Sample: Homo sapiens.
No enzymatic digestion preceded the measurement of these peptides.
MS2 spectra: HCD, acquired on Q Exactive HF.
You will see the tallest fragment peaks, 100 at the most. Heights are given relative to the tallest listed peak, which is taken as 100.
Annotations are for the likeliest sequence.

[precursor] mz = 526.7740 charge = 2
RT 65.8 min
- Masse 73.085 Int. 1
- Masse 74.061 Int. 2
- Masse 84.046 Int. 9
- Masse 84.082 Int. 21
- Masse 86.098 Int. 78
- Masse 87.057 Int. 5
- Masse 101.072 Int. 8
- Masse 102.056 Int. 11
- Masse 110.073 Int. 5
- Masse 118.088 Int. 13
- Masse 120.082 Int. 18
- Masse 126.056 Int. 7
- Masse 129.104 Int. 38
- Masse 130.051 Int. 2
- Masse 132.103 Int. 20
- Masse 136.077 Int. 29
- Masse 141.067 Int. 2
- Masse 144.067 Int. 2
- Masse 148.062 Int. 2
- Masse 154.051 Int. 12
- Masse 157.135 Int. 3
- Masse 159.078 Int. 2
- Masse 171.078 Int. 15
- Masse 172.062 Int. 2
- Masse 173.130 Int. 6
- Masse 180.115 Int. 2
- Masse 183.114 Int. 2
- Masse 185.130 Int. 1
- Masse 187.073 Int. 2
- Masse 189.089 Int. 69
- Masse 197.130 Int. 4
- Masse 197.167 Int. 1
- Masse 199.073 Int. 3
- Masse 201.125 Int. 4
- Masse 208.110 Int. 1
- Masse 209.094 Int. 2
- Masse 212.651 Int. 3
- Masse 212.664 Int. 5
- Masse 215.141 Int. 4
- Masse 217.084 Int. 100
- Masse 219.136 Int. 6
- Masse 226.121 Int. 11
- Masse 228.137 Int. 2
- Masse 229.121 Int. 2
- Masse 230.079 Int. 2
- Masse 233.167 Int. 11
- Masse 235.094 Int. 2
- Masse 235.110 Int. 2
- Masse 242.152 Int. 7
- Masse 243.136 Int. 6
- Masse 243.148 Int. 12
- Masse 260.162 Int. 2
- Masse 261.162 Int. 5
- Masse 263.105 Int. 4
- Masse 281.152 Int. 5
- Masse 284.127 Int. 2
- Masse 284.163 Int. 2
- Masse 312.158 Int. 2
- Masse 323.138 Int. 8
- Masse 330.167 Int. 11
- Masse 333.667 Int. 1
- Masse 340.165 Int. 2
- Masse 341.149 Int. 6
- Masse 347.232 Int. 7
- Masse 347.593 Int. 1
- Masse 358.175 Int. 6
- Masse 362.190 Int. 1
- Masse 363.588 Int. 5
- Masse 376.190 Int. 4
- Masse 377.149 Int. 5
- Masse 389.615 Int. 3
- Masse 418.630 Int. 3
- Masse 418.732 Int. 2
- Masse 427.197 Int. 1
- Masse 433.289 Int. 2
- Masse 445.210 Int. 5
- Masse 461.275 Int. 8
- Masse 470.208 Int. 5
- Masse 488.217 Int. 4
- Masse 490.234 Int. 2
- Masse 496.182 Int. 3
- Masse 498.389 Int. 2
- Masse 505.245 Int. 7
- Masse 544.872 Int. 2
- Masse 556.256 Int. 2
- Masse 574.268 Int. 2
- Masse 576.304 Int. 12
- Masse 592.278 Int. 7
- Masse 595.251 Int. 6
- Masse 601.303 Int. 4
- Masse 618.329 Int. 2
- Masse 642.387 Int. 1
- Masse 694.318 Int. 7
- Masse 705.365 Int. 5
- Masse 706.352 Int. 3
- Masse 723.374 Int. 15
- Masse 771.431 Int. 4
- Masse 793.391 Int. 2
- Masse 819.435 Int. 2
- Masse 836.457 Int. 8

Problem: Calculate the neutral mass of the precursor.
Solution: Result 1051.533 Da; calc: (m/z − 1.00728) × 2.

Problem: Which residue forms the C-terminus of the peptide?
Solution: Leucine or isoleucine, symbol L/I.

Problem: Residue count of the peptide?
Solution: It contains 9 residues.

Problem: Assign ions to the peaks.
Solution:
132.103: y1
219.136: y2
347.232: y3
461.275: y4
576.304: y5
723.374: y6
362.190: y6++
836.457: y7
418.732: y7++
217.084: b2
330.167: b3
201.125: y2-H2O
705.365: y6-H2O
706.352: y6-NH3
819.435: y7-NH3
199.073: b2-H2O
312.158: b3-H2O
189.089: a2
215.141: int. EL-CO
230.079: int. DN
233.167: int. LF-CO
235.110: int. FD-CO
243.136: int. EL
243.148: int. NK
261.162: int. LF
263.105: int. FD
358.175: int. DNK
376.190: int. LFD
377.149: int. FDN
445.210: int. DNKS
490.234: int. LFDN
505.245: int. FDNK
84.046: Imm-E-H2O
84.082: Imm-K-NH3
86.098: Imm-L/I
87.057: Imm-N
102.056: Imm-E
120.082: Imm-F

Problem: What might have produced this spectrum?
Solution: SELFDNKSL, probability 0.99

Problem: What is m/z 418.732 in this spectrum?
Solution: Assignment for m/z 418.732: y7++, i.e. the last 7 residues (LFDNKSL), charge 2+.